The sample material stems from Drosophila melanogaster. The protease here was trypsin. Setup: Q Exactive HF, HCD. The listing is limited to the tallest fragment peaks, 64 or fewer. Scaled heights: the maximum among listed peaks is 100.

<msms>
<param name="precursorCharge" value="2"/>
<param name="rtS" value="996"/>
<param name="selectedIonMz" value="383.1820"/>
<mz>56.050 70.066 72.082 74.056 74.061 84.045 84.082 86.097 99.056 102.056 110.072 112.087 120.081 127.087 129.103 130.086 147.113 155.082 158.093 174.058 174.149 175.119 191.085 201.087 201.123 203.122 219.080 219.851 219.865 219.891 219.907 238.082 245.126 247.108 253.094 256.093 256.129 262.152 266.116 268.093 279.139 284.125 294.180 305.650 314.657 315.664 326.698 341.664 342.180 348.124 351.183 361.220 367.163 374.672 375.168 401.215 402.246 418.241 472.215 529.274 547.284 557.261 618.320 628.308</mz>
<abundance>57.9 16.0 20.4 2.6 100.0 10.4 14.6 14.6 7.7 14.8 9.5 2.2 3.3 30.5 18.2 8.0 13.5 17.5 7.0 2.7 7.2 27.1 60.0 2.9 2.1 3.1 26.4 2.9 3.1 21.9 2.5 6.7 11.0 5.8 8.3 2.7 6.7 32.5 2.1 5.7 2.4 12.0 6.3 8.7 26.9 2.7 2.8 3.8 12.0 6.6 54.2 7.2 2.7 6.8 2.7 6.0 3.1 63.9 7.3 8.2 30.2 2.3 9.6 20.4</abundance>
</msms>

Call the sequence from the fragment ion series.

A precursor at m/z 383.1820 with charge 2+ means a neutral mass of 764.349 Da.

Here is the y series, read from the C-terminus and starting from water plus a proton (19.018):
y1 175.119: +156.101 = R
y2 262.152: +87.033 = S
y3 361.220: +99.068 = V
y4 418.241: +57.021 = G
y5 547.284: +129.043 = E
y6 618.320: +71.036 = A
The gap from the last y ion to the whole peptide (MH+) is 147.04, which corresponds to M(+15.99)

b series, N-terminal end first, starting from the mass of a proton (1.007):
b2 219.080: +218.073 = a gap that could be A + M(+15.99), or M + S
b3 348.124: +129.044 = E

The spectrum matches M[Oxidation]AEGVSR, whose calculated mass is 764.349 Da.

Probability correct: 0.99
Ion assignments:
72.082 imm. V
84.045 imm. E-H2O
102.056 imm. E
112.087 imm. R-NH3
155.082 b2-CH4SO
158.093 y1-NH3
175.119 y1
191.085 a2
219.080 b2
245.126 y2-NH3
262.152 y2
284.125 b3-CH4SO
348.124 b3
351.183 p-CH4SO(2+)
361.220 y3
374.672 p-NH3(2+)
401.215 y4-NH3
418.241 y4
529.274 y5-H2O
547.284 y5
618.320 y6